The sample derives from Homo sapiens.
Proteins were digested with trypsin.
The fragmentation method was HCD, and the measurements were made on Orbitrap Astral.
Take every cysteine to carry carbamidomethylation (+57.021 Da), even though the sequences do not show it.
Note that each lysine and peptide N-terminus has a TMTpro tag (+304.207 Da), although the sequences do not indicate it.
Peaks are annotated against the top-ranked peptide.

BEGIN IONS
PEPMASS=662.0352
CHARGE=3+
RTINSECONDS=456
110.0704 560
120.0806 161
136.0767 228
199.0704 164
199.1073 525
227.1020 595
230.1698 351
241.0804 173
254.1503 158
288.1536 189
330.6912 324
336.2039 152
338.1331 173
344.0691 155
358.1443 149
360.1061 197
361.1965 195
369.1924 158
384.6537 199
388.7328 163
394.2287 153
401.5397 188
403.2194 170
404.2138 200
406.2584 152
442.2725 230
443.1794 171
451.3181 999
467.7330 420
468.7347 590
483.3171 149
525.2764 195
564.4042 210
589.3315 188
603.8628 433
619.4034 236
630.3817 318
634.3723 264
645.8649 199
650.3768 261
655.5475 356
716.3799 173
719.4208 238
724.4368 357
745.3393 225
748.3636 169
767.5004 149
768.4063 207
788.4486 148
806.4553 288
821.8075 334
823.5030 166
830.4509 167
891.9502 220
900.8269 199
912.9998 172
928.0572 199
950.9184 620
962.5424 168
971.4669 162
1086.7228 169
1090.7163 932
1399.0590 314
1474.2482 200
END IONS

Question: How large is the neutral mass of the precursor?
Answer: With 1.00728 as the proton mass, (m/z − 1.00728) × 3 = 1983.084 Da.

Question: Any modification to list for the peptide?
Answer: No, none.

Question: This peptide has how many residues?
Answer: Length: 12 residues.

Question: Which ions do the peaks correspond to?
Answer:
* 451.3181 = y1
* 564.4042 = y2
* 724.4368 = y3
* 823.5030 = y4
* 719.4208 = b4
* 806.4553 = b5
* 630.3817 = b3-18
* 788.4486 = b5-18
* 406.2584 = a1

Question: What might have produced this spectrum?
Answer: ELTASEPEVCIK
Assignment confidence: secure

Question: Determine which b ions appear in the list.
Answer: b4 and b5.

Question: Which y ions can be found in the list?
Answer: y1, y2, y3 and y4.